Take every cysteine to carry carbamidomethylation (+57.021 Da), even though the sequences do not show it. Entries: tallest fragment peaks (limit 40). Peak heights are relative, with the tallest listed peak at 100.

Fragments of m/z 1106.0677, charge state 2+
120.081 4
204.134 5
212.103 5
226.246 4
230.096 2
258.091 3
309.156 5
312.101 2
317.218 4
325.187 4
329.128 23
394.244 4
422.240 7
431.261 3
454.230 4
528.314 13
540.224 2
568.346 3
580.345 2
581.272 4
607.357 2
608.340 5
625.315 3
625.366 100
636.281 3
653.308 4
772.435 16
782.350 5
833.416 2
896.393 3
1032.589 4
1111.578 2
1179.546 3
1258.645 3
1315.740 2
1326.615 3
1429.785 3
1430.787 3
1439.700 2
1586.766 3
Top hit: not identified
Measured neutral mass: 2210.121 Da

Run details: In terms of species, the sample is from Homo sapiens. The peptides come from proteins digested with trypsin. The peptide ions were fragmented by HCD; the mass spectrometer was Orbitrap Exploris 480.